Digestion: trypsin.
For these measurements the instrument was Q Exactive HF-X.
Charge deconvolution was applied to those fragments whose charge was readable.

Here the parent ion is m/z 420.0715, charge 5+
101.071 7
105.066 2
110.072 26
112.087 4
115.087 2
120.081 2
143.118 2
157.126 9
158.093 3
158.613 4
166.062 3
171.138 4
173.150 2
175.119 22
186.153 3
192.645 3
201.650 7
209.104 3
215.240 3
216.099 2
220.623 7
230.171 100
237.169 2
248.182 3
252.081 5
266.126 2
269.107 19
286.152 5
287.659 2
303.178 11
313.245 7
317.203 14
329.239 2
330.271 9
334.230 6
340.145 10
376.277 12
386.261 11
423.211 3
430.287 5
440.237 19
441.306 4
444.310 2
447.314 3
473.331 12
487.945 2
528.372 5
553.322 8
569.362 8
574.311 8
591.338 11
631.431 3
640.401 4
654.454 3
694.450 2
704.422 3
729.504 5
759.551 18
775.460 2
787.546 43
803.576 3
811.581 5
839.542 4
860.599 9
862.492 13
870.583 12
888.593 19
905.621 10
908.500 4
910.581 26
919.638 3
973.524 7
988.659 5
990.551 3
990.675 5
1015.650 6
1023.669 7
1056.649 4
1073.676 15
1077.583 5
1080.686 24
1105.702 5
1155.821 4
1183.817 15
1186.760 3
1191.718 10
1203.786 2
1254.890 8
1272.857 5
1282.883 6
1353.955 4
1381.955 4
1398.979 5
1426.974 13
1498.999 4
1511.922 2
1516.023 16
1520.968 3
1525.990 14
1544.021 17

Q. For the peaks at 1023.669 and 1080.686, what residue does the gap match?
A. The distance between the peaks is 57.017, which fits the residue mass of glycine (G), 57.021.

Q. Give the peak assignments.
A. imm Q (101.071); imm H (110.072); imm R-NH3 (112.087); y1-NH3 (158.093); y1 (175.119); y3 2+ (220.623); tag ion (230.171); y2-NH3 (286.152); y2 (303.178); b1 (317.203); y3-NH3 (423.211); b2 (430.287); y3 (440.237); int. GLK[+229.1629] (528.372); y4 (553.322); a3 (759.551); b3 (787.546); a4 (860.599); b4-H2O (870.583); b4 (888.593); y5 (910.581); y6 (1023.669); b6-NH3 (1056.649); b6 (1073.676); y7 (1080.686); b7 (1186.760); y8-NH3 (1191.718); a8 (1516.023); b8 (1544.021)

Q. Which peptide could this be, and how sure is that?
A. [+229.1629]-SIK[+229.1629]TQGLK[+229.1629]IHQR
Match confidence: very strong, 99%

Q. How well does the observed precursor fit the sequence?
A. Referenced to the computed m/z of 420.0712, the error is +0.6 ppm.

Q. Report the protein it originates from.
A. Endoplasmic reticulum transmembrane helix translocase (ATP13A1, Q9HD20), residues 612 to 623.

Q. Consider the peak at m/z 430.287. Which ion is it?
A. The ion b2 accounts for m/z 430.287: the first 2 residues (SI), charge 1+.

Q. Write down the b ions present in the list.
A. b1, b2, b3, b4, b6, b7 and b8.